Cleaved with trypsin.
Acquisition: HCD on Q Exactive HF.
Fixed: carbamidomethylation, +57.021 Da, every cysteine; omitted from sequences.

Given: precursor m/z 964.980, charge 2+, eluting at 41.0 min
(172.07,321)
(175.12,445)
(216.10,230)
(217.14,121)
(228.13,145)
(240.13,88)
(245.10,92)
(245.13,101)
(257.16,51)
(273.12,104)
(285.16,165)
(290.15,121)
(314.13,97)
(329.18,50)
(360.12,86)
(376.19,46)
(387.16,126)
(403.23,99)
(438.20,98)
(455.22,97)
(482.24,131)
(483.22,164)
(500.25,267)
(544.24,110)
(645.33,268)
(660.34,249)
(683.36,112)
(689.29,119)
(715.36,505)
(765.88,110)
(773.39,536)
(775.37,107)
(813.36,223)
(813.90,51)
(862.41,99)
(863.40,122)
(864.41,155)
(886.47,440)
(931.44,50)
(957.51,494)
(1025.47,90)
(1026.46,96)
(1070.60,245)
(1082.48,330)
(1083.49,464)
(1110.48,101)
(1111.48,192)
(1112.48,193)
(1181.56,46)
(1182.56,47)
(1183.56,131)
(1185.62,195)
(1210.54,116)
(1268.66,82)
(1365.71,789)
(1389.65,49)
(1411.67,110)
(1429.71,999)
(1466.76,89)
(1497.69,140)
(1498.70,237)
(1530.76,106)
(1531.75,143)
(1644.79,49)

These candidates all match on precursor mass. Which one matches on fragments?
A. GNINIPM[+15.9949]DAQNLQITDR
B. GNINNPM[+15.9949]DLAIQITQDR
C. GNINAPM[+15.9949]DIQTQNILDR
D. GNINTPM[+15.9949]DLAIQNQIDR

D

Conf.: 99%
Annotated peaks: y1 = 175.12, y2 = 290.15, y3 = 403.23, y5 = 645.33, y6 = 773.39, y7 = 886.47, y8 = 957.51, y9 = 1070.60, y10 = 1185.62, y12 = 1429.71, y12 2+ = 715.36, y13 = 1530.76, y13 2+ = 765.88, y14 = 1644.79, b2 = 172.07, b3 = 285.16, b5 = 500.25, y2-NH3 = 273.12, y11-CH4SO = 1268.66, y12-CH4SO = 1365.71, y12-CH4SO 2+ = 683.36, y13-CH4SO = 1466.76, y14-H2O 2+ = 813.90, b5-H2O = 482.24, b5-NH3 = 483.22, b10-H2O = 1025.47, b10-NH3 = 1026.46, a3 = 257.16, NT internal = 216.10, NI internal = 228.13, PM[+15.9949] internal = 245.10, INT internal = 329.18, PM[+15.9949]D internal = 360.12, PM[+15.9949]DLA internal = 544.24, y13 M+1 = 1531.75